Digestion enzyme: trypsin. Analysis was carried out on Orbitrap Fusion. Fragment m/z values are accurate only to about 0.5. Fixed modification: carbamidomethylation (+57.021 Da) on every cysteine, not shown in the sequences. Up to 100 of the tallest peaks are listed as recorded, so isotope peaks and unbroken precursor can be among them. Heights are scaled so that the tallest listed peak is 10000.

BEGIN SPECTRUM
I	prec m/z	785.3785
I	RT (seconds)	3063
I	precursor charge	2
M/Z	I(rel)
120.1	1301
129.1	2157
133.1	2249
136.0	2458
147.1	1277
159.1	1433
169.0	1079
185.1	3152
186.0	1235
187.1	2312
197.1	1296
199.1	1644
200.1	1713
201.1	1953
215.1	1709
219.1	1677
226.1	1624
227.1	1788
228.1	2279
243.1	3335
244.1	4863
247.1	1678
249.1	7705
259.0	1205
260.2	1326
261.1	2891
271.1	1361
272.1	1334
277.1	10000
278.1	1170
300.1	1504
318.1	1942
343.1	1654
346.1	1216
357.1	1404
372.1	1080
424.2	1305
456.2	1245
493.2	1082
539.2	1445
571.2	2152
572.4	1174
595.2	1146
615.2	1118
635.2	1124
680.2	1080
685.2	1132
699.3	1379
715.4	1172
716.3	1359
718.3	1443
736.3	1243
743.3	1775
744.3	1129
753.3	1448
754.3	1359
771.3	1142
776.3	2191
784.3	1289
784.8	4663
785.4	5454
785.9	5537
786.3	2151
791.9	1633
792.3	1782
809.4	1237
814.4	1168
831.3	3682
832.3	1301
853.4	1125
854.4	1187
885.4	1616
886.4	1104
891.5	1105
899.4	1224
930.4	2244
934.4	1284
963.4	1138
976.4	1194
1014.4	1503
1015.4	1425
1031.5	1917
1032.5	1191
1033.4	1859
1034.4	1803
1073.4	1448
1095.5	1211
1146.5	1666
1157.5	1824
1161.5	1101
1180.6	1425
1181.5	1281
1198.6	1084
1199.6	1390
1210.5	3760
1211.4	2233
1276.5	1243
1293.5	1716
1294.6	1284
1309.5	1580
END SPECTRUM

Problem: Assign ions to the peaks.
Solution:
| m/z | ion |
|---|---|
| 133.1 | y1 |
| 243.1 | y2-H2O |
| 244.1 | y2-NH3 |
| 249.1 | a2 |
| 259.0 | b2-H2O |
| 261.1 | y2 |
| 277.1 | b2 |
| 343.1 | y3-NH3 |
| 424.2 | b3 |
| 539.2 | b4 |
| 571.2 | y5-NH3 |
| 699.3 | y6-NH3 |
| 716.3 | y6 |
| 776.3 | precursor-H2O^2 |
| 831.3 | y7 |
| 832.3 | y7 isotope |
| 854.4 | b7 |
| 930.4 | y8 |
| 1014.4 | y9-NH3 |
| 1031.5 | y9 |
| 1032.5 | y9 isotope |
| 1095.5 | b9 |
| 1146.5 | y10 |
| 1210.5 | b10 |
| 1211.4 | b10 isotope |
| 1276.5 | y11-NH3 |
| 1293.5 | y11 |
| 1294.6 | y11 isotope |
| 1309.5 | b11 |

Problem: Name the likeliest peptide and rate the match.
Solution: {"FEFDTVDKLDVQN": "99%"}